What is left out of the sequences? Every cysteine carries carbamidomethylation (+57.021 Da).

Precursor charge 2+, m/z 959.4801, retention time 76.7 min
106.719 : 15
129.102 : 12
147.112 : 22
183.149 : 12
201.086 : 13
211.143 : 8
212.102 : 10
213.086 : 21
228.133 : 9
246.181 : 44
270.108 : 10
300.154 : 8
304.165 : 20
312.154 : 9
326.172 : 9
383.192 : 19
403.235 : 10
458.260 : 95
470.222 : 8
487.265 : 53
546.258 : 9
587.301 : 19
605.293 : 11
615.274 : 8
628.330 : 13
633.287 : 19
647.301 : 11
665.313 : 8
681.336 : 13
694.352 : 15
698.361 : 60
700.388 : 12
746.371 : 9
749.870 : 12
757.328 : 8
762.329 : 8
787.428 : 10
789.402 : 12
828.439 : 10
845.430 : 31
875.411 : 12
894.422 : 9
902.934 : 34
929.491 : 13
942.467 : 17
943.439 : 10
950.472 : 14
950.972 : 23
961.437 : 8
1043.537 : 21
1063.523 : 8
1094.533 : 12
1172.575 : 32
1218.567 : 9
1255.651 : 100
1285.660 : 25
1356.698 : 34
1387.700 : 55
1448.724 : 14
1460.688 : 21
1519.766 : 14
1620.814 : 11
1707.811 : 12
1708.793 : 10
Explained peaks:
- y1 +K, 147.112
- y2 +V, 246.181
- y4 +PD, 458.260
- y5 +E, 587.301
- y6 +L, 700.388
- y7 +Q, 828.439
- y8 +T, 929.491
- y9 +N, 1043.537
- y10 +E, 1172.575
- y11 +L, 1285.660
- y12 +Y, 1448.724
- y15 +DGS, 1707.811
- y16++ +P, 902.934
- b2 +LP, 211.143
- b3 +D, 326.172
- b4 +G, 383.192
- b5 +S, 470.222
- b6 +Y, 633.287
- b7 +L, 746.371
- b8 +E, 875.411
- b11 +NTQ, 1218.567
- b13 +LE, 1460.688
- y1-H2O, 129.102
- y16-NH3++, 894.422
- b6-H2O, 615.274
- a2, 183.149
- a6, 605.293
- p-H2O++, 950.472
- p-NH3++, 950.972
- int(PD), 213.086
- int(PDG), 270.108
- int(PDV), 312.154
Likeliest peptide: LPDGSYLENTQLEPDVK
ID confidence: 99%
Could also be: none found
PTMs: none
Chemical formula: C84H132N20O31
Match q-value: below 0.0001
Observed mass: 1916.946 Da
Order taken from the database: P14-D15
Likely interfering peptide: FGVVQPNIQSLEDKMGR, 2+, precursor 959.50. Ions: b3 304.165, b4 403.235, y9 1063.523, y12 1387.700

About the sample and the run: The protease used was trypsin. Spectra from Orbitrap Exploris 480, fragmentation method HCD.